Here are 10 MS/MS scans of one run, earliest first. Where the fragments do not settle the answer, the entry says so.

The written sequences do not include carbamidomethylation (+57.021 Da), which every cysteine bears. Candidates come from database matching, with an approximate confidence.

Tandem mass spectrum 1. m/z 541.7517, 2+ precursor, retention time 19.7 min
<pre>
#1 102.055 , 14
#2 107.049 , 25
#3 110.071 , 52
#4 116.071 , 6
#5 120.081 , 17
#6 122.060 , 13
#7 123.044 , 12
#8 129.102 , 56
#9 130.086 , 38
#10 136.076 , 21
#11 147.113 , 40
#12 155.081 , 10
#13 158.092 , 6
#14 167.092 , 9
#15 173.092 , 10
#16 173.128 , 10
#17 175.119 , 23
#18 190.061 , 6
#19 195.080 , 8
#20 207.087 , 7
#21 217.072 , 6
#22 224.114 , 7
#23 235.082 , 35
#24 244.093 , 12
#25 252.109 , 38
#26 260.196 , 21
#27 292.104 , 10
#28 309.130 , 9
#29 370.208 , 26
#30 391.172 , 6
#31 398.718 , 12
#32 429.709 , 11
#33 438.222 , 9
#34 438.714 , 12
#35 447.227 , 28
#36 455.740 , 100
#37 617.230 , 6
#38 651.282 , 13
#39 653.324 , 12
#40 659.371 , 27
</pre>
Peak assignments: no ion series assigned
ID: no peptide assigned

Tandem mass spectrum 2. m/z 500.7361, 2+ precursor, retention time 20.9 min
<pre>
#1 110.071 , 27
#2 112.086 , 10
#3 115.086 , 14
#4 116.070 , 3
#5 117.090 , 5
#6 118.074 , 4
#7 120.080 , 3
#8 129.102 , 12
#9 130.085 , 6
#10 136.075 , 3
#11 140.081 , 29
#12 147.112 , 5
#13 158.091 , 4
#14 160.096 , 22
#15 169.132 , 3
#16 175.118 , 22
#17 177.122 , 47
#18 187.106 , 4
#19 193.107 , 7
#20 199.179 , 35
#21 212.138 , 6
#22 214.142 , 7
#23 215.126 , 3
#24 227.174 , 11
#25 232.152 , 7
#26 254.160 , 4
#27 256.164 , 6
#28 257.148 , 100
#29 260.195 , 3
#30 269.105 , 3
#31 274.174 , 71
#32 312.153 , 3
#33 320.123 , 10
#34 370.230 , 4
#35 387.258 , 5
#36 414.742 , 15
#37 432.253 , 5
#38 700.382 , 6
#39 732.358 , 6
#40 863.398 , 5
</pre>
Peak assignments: imm H = 110.071, imm R-NH3 = 112.086, y1-NH3 = 158.091, y1 = 175.118, b2 = 269.105, y4 = 432.253, y7 = 732.358, y8 = 863.398
ID: HMNADGSIR, probability 0.80

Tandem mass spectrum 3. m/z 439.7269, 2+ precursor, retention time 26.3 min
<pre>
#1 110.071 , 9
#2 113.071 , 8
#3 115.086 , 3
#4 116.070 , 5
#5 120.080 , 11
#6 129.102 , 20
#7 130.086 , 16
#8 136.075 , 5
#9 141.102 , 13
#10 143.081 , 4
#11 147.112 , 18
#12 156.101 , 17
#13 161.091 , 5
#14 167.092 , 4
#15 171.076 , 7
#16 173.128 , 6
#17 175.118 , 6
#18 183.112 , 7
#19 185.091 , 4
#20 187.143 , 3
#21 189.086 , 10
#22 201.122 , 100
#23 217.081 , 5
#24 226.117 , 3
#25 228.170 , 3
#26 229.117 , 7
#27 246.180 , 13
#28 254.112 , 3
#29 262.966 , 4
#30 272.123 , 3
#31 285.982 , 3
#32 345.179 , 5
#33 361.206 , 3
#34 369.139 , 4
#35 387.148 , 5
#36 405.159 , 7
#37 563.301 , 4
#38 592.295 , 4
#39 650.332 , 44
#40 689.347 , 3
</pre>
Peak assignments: y1-H2O = 129.102, y1-NH3 = 130.086, y1 = 147.112, internal-ST-CO = 161.091, internal-ST-H2O = 171.076, internal-ST = 189.086, a2 = 201.122, internal-TD = 217.081, y2-H2O = 228.170, b2 = 229.117, y2 = 246.180, y3 = 361.206, internal-STTD = 405.159, y5 = 563.301, y6 = 650.332
ID: DISTTDVK, probability 0.85
Precursor mass error: -0.0 ppm

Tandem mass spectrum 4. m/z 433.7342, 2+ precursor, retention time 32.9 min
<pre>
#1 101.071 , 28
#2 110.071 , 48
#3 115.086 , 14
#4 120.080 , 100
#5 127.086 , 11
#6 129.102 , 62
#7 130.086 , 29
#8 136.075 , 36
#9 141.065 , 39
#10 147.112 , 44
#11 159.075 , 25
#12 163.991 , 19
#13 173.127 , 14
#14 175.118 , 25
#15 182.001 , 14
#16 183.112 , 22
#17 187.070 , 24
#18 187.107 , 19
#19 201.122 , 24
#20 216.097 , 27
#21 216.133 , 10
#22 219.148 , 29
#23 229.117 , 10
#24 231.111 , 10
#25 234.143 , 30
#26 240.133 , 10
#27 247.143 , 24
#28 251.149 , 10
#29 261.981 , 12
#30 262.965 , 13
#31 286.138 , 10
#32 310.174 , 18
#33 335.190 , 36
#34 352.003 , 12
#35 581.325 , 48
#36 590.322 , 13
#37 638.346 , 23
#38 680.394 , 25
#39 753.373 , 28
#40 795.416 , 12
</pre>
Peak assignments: imm F = 120.080, y1-H2O = 129.102, y1-NH3 = 130.086, y1 = 147.112, a2 = 159.075, b2 = 187.070, y2-H2O = 216.133, y2 = 234.143, b3 = 286.138, y3 = 335.190, y5 = 581.325, y6 = 680.394, y7 = 795.416
ID: ADVFVTSK, probability 0.95
Precursor mass error: -0.8 ppm

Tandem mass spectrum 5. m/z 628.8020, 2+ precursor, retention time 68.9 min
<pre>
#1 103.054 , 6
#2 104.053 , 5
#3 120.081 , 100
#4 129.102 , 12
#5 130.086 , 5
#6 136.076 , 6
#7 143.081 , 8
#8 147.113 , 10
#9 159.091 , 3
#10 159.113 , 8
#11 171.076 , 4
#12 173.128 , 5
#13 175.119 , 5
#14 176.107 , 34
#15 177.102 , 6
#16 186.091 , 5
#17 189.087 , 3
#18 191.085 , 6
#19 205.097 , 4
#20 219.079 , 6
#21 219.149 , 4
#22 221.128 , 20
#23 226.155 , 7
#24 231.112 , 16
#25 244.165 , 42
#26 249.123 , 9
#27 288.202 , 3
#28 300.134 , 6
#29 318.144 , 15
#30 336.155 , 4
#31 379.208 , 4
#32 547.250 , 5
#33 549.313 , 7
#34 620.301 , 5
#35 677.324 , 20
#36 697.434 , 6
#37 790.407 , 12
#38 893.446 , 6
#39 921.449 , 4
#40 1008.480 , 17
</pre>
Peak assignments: imm F = 120.081, y1 = 175.119, a2 = 189.087, a3 = 336.155, y3 = 379.208, y5 = 549.313, y8 = 893.446
ID: DTFSQEGIFGR, probability 0.30

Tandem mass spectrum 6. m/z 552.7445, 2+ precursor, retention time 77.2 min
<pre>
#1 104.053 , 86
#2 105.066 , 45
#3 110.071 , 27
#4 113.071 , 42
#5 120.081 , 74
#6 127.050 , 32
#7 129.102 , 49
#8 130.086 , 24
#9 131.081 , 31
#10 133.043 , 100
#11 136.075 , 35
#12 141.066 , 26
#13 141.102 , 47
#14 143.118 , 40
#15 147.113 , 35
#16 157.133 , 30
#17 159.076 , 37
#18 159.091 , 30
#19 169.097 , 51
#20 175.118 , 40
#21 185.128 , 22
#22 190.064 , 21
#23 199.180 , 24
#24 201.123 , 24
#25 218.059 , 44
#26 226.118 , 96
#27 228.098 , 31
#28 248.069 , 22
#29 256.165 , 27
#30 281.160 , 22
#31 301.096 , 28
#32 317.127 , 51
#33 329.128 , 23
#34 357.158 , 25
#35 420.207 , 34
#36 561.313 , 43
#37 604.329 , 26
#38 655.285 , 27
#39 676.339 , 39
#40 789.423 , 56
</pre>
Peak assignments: no ion series assigned
ID: unknown

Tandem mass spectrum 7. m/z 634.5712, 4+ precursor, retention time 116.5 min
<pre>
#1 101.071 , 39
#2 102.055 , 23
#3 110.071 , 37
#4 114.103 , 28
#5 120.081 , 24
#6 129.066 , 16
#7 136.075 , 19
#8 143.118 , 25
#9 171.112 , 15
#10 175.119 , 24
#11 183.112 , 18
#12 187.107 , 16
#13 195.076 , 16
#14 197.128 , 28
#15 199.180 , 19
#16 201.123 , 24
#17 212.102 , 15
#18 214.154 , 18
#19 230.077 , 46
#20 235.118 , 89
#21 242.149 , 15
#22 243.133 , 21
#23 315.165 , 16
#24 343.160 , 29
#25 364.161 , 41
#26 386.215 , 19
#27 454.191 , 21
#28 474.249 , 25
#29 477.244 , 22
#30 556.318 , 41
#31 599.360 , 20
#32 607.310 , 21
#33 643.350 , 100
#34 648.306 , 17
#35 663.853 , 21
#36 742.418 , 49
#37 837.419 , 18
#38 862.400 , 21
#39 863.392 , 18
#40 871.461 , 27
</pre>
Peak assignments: no ion series assigned
ID: unassigned

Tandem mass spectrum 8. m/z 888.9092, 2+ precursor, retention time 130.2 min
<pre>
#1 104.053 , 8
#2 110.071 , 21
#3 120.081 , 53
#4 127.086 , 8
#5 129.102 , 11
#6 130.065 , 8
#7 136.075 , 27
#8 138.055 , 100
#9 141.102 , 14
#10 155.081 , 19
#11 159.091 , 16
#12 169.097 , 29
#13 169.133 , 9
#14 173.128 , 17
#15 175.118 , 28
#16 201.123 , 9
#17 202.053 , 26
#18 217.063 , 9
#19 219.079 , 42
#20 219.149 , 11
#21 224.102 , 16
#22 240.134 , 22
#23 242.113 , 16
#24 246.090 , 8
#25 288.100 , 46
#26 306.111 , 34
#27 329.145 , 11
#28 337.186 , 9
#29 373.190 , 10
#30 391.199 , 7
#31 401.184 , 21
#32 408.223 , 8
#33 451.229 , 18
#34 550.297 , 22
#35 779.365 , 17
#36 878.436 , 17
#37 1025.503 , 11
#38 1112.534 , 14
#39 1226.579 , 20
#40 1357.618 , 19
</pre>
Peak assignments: no ion series assigned
ID: unassigned
A peptide near this m/z would explain some peaks: AM[Oxidation]SIMNSFVNDVFER [z=2] - y1 = 175.118, b2 = 219.079, b3 = 306.111, y3 = 451.229, y4 = 550.297, y6 = 779.365, y7 = 878.436, y8 = 1025.503, y9 = 1112.534, y10 = 1226.579, y11 = 1357.618

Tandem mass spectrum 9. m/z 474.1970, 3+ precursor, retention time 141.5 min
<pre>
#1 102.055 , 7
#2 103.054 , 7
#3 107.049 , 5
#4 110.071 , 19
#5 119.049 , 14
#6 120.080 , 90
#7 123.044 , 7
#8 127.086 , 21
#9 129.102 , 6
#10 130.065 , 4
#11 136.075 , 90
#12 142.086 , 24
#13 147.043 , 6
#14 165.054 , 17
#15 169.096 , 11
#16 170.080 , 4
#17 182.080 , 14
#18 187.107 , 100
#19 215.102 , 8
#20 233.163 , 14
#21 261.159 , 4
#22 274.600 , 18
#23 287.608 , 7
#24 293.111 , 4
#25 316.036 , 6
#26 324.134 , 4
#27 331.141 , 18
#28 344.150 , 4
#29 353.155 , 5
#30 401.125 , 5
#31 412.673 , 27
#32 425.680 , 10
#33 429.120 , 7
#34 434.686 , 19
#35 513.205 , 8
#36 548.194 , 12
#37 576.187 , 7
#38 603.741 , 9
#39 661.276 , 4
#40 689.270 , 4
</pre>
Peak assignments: no ion series assigned
ID: no peptide assigned

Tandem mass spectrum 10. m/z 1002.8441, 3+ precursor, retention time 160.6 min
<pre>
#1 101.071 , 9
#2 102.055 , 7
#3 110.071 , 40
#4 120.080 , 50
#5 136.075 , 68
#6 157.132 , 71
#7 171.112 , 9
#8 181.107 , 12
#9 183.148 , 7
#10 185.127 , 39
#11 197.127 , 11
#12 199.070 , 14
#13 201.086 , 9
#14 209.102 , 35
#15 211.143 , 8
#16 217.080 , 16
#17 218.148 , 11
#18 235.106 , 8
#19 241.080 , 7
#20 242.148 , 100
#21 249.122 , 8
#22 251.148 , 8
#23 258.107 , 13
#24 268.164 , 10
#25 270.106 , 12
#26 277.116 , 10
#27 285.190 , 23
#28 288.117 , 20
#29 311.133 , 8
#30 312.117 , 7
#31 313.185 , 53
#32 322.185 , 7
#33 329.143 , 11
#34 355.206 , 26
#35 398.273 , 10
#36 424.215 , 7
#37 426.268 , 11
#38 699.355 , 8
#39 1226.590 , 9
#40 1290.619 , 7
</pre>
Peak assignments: no ion series assigned
ID: no confident match

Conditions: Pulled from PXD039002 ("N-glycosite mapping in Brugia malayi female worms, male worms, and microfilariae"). In terms of species, the sample is from Brugia malayi. Experimental condition: material: microfilariae; time: microfilariae; treatment: PNGase F deglycosylation in 18O water; extract: total tryptic peptides (no enrichment). Proteolysis was carried out with trypsin. Mass spectrometer Q Exactive, fragmentation HCD.